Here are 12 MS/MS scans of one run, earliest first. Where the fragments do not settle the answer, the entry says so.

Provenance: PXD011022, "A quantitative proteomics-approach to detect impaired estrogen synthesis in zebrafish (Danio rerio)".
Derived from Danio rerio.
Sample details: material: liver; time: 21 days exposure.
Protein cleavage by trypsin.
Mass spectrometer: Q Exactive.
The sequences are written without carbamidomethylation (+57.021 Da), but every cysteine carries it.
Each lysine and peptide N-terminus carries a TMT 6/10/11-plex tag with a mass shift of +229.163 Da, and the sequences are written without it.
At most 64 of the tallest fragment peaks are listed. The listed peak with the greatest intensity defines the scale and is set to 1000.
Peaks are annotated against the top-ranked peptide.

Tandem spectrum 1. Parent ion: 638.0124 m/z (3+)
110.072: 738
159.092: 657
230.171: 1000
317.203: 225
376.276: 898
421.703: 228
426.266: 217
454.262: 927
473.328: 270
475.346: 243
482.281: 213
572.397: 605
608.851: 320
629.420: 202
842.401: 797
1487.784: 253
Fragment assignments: 230.171 (cleaved tag) | 454.262 (b2) | 376.276 (y1) | 842.401 (b5) | 110.072 (immonium H) | 159.092 (immonium W) | 572.397 (y3) | 475.346 (y2) | 421.703 (b5(2+)) | 317.203 (b1) | 426.266 (a2) | 629.420 (y4)
Peptide: SHWSDLSPGSGPVK
Probability correct: 0.99
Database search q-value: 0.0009; Precursor neutral mass: 1911.015 Da; Stretches of unproven order: W3-D5, L6-S10

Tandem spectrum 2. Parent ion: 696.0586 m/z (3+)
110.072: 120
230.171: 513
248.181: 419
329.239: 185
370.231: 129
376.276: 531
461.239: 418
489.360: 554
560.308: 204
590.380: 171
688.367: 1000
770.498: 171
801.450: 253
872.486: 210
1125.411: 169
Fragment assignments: 688.367 (b4) | 489.360 (y2) | 376.276 (y1) | 230.171 (cleaved tag) | 461.239 (b2) | 801.450 (b5) | 872.486 (b6) | 560.308 (b3)
Peptide: ACVQLALGPDNEVLK picked at isotope +1
Probability correct: 0.65
Lower-ranked matches: ACVQLALGPDN[+0.9840]EVLK [0.35]
Deamidation and a 13C precursor both add about 1 Da.
Precursor neutral mass: 2085.154 Da (M+1 peak)

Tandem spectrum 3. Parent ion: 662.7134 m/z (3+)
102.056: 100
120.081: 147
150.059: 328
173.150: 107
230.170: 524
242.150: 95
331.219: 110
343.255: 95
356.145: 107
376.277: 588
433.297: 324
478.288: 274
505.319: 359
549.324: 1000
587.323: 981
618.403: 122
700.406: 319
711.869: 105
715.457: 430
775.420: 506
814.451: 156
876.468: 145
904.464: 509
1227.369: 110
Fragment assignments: 587.323 (b3) | 376.277 (y1) | 230.170 (cleaved tag) | 715.457 (y4) | 505.319 (y2) | 700.406 (b4) | 814.451 (b5) | 618.403 (y3) | 102.056 (immonium E) | 343.255 (b1) | 242.150 (int QL)
Peptide: LEDLNSQLQPLEK picked at isotope +1
Probability correct: 0.99
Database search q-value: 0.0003; Precursor neutral mass: 1985.118 Da (M+1 peak); Stretches of unproven order: E2-D3, S6-Q9

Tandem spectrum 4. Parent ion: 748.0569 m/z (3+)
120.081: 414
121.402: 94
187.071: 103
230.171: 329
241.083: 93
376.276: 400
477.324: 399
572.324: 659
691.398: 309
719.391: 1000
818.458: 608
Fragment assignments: 719.391 (b4) | 572.324 (b3) | 818.458 (b5) | 120.081 (immonium F) | 376.276 (y1) | 477.324 (y2) | 230.171 (cleaved tag) | 691.398 (a4) | 187.071 (int GE)
Peptide: EVNFVIGEEFDEQTK
Probability correct: 0.90
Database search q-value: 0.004; Precursor neutral mass: 2241.149 Da; Stretches of unproven order: E1-N3, I6-Q13

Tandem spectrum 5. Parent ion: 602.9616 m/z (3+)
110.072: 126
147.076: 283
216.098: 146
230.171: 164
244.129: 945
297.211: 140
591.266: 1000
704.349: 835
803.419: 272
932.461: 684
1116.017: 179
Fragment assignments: 591.266 (b3) | 244.129 (y2) | 704.349 (b4) | 932.461 (b6) | 147.076 (y1) | 803.419 (b5) | 230.171 (cleaved tag)
Peptide: DMDLVEVNEAFAPQ
Probability correct: 0.90
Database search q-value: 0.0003; Precursor neutral mass: 1805.863 Da; Stretches of unproven order: D1-D3, V7-A12

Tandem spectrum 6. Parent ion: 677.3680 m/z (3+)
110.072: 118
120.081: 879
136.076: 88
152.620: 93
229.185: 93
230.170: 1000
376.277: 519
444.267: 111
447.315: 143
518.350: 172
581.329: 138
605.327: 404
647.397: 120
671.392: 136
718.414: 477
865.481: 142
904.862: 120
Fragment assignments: 230.170 (cleaved tag) | 120.081 (immonium F) | 376.277 (y1) | 718.414 (b4) | 605.327 (b3) | 518.350 (y3) | 447.315 (y2) | 865.481 (b5) | 647.397 (y4)
Peptide: FNNLFAGGNFAEAAK picked at isotope +1
Probability correct: 0.99
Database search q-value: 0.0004; Precursor neutral mass: 2029.082 Da (M+1 peak); Stretches of unproven order: F1-N3, A6-A11

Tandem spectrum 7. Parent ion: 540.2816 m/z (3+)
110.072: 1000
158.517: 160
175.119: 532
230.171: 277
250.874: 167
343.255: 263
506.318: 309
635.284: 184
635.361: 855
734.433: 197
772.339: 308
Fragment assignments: 110.072 (immonium H) | 635.361 (b3) | 175.119 (y1) | 506.318 (b2) | 772.339 (y6) | 230.171 (cleaved tag) | 343.255 (b1) | 734.433 (b4) | 635.284 (y5)
Peptide: LYEVIHEAMER
Probability correct: 0.99
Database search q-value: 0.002; Precursor neutral mass: 1617.823 Da; Stretches of unproven order: E7-E10

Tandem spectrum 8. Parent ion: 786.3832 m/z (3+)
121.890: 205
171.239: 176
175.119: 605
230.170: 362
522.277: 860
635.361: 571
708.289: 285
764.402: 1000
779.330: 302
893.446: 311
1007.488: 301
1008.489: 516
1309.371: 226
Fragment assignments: 764.402 (b4) | 522.277 (b2) | 175.119 (y1) | 635.361 (b3) | 1008.489 (b6 13C) | 230.170 (cleaved tag) | 893.446 (b5) | 779.330 (y7) | 1007.488 (b6) | 708.289 (y6)
Peptide: EYIEENLTLLEAGCANMR picked at isotope +2
Probability correct: 0.45
Lower-ranked matches: EYIEEN[+0.9840]LTLLEAGCANMR picked at isotope +1 [0.40]
Deamidation and a 13C precursor both add about 1 Da.
Precursor neutral mass: 2356.128 Da (M+2 peak)

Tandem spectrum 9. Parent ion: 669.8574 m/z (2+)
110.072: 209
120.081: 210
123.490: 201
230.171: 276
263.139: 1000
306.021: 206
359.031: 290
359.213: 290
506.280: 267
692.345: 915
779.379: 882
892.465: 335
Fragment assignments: 263.139 (y2) | 692.345 (b4) | 779.379 (b5) | 892.465 (b6) | 359.213 (b1) | 230.171 (cleaved tag) | 506.280 (b2) | 120.081 (immonium F)
Peptide: EFADSLAIPF
Probability correct: 0.99
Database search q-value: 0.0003; Precursor neutral mass: 1337.700 Da; Stretches of unproven order: A3-D4, A7-I8, P9-F10

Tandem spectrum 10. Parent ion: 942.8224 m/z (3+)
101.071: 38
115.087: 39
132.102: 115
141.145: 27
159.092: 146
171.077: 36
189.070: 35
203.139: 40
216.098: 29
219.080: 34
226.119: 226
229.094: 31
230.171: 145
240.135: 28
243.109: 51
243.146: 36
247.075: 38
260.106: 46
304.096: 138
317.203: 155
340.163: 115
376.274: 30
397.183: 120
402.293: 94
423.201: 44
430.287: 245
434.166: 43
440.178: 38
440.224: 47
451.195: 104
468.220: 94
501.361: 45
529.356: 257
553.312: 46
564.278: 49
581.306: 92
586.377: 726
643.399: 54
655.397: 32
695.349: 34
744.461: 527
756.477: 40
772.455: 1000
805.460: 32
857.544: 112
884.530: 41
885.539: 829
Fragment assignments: 772.455 (b5) | 885.539 (b6) | 586.377 (b4) | 744.461 (a5) | 529.356 (b3) | 430.287 (b2) | 226.119 (int PQ) | 317.203 (b1) | 159.092 (immonium W) | 230.171 (cleaved tag) | 304.096 (int DMG) | 397.183 (int PQNG) | 340.163 (int PQN) | 132.102 (y1) | 857.544 (a6) | 402.293 (a2) | 468.220 (int PQNGA) | 581.306 (int PQNGAI) | 243.109 (int QN) | 260.106 (int MGA) | 501.361 (a3) | 203.139 (y2) | 101.071 (immonium Q) | 247.075 (int DM) | 189.070 (int MG) | 219.080 (int DM-CO) | 229.094 (int GGN) | 216.098 (int NT)
Peptide: SIVGWIPQNGAINTEGLGGNIDMGAL
Probability correct: 0.90
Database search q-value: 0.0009; Precursor neutral mass: 2825.445 Da; Stretches of unproven order: P7-G24

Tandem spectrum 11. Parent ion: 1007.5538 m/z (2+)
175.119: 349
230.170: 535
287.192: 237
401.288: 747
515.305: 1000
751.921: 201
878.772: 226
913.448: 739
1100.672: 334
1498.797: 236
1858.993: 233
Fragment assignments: 515.305 (b3) | 401.288 (y3) | 913.448 (b7) | 230.170 (cleaved tag) | 175.119 (y1) | 1100.672 (y10) | 287.192 (b1)
Peptide: GIDEGPDGLTLISDIIR picked at isotope +1
Probability correct: 0.90
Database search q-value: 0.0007; Precursor neutral mass: 2013.093 Da (M+1 peak); Stretches of unproven order: I2-D3, E4-D7, G8-D14

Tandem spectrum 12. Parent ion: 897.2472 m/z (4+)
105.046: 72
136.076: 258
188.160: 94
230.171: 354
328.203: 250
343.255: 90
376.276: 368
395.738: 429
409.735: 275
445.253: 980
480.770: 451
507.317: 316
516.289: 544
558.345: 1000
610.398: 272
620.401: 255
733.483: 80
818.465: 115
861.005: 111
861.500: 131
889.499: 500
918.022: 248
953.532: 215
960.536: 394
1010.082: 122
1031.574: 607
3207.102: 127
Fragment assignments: 558.345 (b3) | 1031.574 (b8) | 889.499 (b6) | 960.536 (b7) | 376.276 (y1) | 230.171 (cleaved tag) | 507.317 (y2) | 610.398 (y6(2+)) | 136.076 (immonium Y) | 620.401 (y3) | 918.022 (y12(2+)) | 953.532 (y13(2+)) | 861.500 (a6) | 1010.082 (y14(2+)) | 818.465 (b5) | 861.005 (y11(2+)) | 343.255 (b1) | 733.483 (y4)
Peptide: LTNPYAAALTSYALANADSLDKEILMK picked at isotope +1
Probability correct: 0.99
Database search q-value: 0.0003; Precursor neutral mass: 3584.960 Da (M+1 peak); Stretches of unproven order: T2-N3, P4-Y5, L9-A13, A17-D21, K22-E23